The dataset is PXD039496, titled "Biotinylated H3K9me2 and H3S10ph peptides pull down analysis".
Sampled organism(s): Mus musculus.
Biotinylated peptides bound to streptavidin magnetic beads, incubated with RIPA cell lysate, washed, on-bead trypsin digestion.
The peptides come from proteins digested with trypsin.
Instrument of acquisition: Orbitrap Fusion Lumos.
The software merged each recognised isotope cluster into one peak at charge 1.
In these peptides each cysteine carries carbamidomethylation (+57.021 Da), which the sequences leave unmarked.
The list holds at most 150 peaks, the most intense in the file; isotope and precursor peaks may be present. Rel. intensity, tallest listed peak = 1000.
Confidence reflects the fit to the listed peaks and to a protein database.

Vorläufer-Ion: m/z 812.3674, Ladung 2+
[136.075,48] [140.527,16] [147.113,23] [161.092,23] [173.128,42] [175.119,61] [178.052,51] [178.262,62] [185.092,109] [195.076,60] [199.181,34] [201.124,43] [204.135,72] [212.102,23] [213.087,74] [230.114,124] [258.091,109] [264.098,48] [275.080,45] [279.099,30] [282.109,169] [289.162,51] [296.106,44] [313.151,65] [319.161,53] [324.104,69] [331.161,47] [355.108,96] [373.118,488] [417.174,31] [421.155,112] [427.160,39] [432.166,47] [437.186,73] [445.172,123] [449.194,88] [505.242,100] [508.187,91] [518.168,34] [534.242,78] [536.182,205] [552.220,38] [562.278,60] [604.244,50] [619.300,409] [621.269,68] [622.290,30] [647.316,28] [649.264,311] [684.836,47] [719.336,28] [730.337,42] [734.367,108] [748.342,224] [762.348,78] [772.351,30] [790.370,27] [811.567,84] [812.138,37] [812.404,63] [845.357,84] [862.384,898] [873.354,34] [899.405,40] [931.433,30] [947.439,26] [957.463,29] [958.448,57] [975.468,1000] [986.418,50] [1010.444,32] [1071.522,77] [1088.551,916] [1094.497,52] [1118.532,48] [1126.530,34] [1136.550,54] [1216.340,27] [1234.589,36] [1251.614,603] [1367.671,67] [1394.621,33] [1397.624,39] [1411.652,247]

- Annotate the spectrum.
  175.119 -> y1 +R; 289.162 -> y2 +N; 449.194 -> y3 +C; 562.278 -> y4 +I; 619.300 -> y5 +G; 748.342 -> y6 +E; 862.384 -> y7 +N; 975.468 -> y8 +I; 1088.551 -> y9 +L; 1251.614 -> y10 +Y; 1411.652 -> y11 +C; 213.087 -> b2 +DP; 373.118 -> b3 +C; 536.182 -> b4 +Y; 649.264 -> b5 +L; 762.348 -> b6 +I; 432.166 -> y3-NH3; 730.337 -> y6-H2O; 845.357 -> y7-NH3; 957.463 -> y8-H2O; 958.448 -> y8-NH3; 1071.522 -> y9-NH3; 1234.589 -> y10-NH3; 1394.621 -> y11-NH3; 195.076 -> b2-H2O; 355.108 -> b3-H2O; 518.168 -> b4-H2O; 185.092 -> a2; 508.187 -> a4; 621.269 -> a5; 258.091 -> int PC; 275.080 -> int CN; 296.106 -> int CY-CO; 324.104 -> int CY; 421.155 -> int PCY; 437.186 -> int CYL; 534.242 -> int PCYL; 136.075 -> imm. Y

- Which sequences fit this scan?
  DPCYLINEGICNR
Conf.: firm, 99%
Other candidates: none found

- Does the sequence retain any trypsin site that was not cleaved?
  Zero.

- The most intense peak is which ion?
  The peak at m/z 975.468 is y8: the last 8 residues (INEGICNR), charge 1+.